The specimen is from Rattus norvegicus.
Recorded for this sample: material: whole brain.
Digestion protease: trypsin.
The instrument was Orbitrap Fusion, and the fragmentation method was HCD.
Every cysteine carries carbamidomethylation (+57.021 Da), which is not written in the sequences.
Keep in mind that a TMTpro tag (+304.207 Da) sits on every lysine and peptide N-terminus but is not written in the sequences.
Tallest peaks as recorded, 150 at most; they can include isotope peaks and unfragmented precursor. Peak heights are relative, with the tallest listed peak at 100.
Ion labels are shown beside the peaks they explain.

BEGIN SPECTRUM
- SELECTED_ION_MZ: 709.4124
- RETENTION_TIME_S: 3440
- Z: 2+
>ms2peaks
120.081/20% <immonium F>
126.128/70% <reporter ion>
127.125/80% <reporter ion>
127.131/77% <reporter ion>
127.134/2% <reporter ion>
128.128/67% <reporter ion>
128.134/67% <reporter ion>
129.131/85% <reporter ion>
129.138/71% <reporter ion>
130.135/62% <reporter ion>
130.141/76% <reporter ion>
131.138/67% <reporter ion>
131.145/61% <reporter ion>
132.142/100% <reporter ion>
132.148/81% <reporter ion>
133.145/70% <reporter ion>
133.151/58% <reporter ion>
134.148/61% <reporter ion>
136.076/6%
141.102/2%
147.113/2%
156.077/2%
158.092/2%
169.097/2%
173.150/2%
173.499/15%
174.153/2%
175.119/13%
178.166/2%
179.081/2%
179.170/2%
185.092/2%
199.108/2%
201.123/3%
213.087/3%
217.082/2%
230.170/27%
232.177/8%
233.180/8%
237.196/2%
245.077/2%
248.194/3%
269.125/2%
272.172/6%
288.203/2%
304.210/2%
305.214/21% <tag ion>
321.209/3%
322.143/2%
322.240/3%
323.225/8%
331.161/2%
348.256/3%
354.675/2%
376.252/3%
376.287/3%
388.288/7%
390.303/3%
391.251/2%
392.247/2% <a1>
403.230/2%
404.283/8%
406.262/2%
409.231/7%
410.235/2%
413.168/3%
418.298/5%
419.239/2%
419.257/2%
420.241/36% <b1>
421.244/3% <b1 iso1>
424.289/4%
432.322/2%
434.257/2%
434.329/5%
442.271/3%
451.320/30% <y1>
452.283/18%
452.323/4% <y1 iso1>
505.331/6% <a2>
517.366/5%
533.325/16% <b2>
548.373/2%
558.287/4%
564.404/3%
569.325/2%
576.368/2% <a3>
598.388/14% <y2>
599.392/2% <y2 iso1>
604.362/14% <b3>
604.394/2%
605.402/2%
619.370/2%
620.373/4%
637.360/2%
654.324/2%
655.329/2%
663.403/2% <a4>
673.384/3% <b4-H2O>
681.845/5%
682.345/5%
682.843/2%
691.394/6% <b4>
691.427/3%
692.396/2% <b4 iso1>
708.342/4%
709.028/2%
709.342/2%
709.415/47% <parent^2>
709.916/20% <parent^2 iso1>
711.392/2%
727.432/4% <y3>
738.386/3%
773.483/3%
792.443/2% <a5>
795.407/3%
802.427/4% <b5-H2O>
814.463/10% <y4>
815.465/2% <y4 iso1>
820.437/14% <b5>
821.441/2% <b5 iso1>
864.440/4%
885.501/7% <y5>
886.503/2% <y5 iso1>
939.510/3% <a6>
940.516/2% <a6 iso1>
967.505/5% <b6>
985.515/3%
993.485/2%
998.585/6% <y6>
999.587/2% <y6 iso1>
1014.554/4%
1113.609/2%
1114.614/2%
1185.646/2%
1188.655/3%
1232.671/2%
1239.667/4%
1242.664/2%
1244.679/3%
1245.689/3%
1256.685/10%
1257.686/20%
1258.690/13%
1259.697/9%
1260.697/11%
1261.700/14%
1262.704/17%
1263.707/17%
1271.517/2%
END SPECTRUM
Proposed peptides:
1. DIASEFK: confident
Modified residues: only the fixed ones | Elemental formula: C52[13C]14H106N10[15N]4O19 | Theoretical neutral mass: 1416.8110 Da | Error: -0.5 ppm | Explained intensity: 77% | Backbone bonds with an ion: 6 of 6 | Precursor neutral mass: 1416.810 Da | Order taken from the database: none